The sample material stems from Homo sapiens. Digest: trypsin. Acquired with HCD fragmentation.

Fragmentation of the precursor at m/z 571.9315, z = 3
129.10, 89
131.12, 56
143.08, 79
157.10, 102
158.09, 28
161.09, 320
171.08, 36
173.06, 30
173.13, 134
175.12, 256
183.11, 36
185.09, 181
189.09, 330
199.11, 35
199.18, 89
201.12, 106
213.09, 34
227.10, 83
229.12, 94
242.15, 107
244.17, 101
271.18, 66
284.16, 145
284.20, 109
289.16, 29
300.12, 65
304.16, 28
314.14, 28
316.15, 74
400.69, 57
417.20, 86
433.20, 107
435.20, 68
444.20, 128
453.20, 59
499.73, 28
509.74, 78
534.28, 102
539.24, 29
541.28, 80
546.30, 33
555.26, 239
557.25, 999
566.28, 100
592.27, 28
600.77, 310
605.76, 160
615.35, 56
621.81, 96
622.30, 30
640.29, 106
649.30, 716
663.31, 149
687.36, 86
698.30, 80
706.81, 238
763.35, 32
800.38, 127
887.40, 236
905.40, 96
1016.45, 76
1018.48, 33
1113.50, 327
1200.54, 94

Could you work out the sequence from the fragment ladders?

The precursor at m/z 571.9315, charge 3+, has a neutral mass of 1712.773 Da.

y ladder as read from the C-terminus, with water plus a proton (19.018) as the base:
y1 175.12: +156.10 = R
y2 304.16: +129.04 = E
y3 435.20: +131.04 = M
y4 534.28: +99.08 = V
y5 663.31: +129.03 = E
y6 800.38: +137.07 = H
y7 887.40: +87.02 = S
y8 1016.45: +129.05 = E
y9 1113.50: +97.05 = P
y10 1200.54: +87.04 = S
Remainder from the last y ion to MH+: 513.24 = a gap of unknown composition

Reading from the N-terminal end, the b series starts at a proton (1.007):
b2 189.09: +188.08 = a gap, perhaps S + T
b4 417.20: +228.11 = a gap, perhaps D + L/I, or E + V, or M + P

Between the cleavages of b 417.20 and y 1200.54, by the precursor mass: 97.05 = P

These steps get as far as {188.08}{228.11}PSPESHEVMER, leaving the gaps open.

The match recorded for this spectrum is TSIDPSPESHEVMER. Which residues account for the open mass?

- TS: calculated 188.080, observed 188.08
- ID: calculated 228.111, observed 228.11
Peptide mass: 1712.768 Da (calculated).

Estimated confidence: 0.99
Annotated peaks: 557.25 [y9++], 649.30 [y11++], 189.09 [b2], 1113.50 [y9], 161.09 [a2], 600.77 [y10++], 175.12 [y1], 706.81 [y12++], 887.40 [y7], 185.09 [internal-PS], 663.31 [y5], 284.16 [b3-H2O], 173.13 [internal-SI-CO], 444.20 [y7++], 800.38 [y6], 201.12 [internal-SI], 640.29 [b12++], 534.28 [y4], 157.10 [internal-PS-CO], 1200.54 [y10], 229.12 [internal-ID], 417.20 [b4], 227.10 [internal-PE], 698.30 [y12-NH3++], 1016.45 [y8], 316.15 [internal-SID], 435.20 [y3], 300.12 [internal-DPS], 400.69 [y6++], 171.08 [b2-H2O], 183.11 [internal-SI-H2O], 199.11 [internal-PE-CO], 213.09 [internal-DP], 763.35 [y13++], 304.16 [y2], 314.14 [internal-SPE], 158.09 [y1-NH3], 499.73 [y8-H2O++]